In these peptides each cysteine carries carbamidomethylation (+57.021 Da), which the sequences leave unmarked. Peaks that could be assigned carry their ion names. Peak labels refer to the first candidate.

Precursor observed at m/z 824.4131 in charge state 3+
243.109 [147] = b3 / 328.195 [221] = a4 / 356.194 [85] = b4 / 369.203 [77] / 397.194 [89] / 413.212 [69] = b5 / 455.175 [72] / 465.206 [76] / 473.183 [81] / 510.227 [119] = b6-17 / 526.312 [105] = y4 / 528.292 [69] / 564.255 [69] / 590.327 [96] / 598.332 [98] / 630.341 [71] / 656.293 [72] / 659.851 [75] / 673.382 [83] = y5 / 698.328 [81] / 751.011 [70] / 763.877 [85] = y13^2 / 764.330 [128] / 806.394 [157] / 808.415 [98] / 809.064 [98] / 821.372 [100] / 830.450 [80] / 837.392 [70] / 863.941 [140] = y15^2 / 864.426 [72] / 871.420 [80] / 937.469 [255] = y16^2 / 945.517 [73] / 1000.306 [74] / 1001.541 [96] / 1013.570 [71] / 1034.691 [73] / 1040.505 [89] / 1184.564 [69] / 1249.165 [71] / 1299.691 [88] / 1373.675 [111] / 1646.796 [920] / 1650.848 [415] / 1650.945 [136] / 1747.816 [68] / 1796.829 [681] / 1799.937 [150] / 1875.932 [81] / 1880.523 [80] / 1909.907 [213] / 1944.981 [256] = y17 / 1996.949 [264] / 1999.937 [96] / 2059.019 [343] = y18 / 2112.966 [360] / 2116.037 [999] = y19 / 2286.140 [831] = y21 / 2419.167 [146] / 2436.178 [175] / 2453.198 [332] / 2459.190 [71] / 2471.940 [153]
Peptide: GQGLGNAFLSHISACDGIFHLTR (highly likely)
PTMs: only the fixed ones
Elemental formula: C108H167N33O32S
Bond coverage: 10 of 22
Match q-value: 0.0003
Source protein: Obg-like ATPase 1 (Ola1, Q9CZ30)
Species: Mus musculus
Cleavage: one end was not made by the enzyme

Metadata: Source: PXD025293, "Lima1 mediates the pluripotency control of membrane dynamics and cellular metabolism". Taxon: Mus musculus. The study examines the role of Lima1 in mouse embryos and pluripotent stem cells, including its control by the naive pluripotency circuit and its function in membrane blebbing and mitochondrial energetics. This proteomics dataset identifies potential Lima1 interactors by proximity-dependent biotinylation followed by enrichment of biotinylated peptides. Recorded for this sample: treatment: proximity-dependent biotinylation of Lima1 interactors; extract: anti-biotin antibody enrichment of biotinylated peptides. For digestion, trypsin was used. Instrument: timsTOF Pro. Peaks come from MaxQuant's processed lists, in which most multiply charged fragments are given as 1+.